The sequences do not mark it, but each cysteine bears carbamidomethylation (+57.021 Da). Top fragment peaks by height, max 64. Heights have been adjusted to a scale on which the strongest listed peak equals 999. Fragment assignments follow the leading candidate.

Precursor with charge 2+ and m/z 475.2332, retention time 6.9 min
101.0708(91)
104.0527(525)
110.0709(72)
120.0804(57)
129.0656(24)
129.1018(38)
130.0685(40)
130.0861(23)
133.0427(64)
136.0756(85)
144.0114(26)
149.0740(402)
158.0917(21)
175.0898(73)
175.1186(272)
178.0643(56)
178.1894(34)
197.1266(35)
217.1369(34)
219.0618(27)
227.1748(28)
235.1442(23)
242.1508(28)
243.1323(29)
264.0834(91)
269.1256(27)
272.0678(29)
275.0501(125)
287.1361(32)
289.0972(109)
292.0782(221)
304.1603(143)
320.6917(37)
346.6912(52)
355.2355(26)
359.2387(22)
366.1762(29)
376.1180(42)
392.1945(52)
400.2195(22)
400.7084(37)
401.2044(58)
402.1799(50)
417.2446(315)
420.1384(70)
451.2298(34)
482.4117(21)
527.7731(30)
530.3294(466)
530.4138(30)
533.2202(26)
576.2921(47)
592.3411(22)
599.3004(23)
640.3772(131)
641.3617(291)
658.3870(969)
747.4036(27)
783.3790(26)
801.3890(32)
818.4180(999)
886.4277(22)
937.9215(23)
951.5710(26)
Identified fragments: y6 818.4180 | y5 658.3870 | Imm-M 104.0527 | y4 530.3294 | y3 417.2446 | y5-NH3 641.3617 | y1 175.1186 | b2 292.0782 | y2 304.1603 | y5-H2O 640.3772 | internal-CQ 289.0972 | a2 264.0834 | Imm-Q 101.0708 | b3 420.1384 | Imm-C(cam) 133.0427 | internal-CQL 402.1799 | y6-H2O++ 400.7084 | y5-H2O++ 320.6917 | y6-NH3 801.3890 | y2-NH3 287.1361 | internal-LE 243.1323 | internal-LL 227.1748 | internal-QL 242.1508 | internal-QLL 355.2355 | b4 533.2202 | y3-NH3 400.2195 | y1-NH3 158.0917
Ranking:
* MCQLLER (0.99)
Modifications: only the fixed ones; Precursor mass error: -0.3 ppm; Explained intensity: 74%; Bond coverage: 6 of 6

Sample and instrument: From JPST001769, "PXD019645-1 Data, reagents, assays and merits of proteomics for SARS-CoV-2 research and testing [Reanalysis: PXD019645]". Proteins were cut into peptides with trypsin. Spectra were acquired on Orbitrap Fusion Lumos.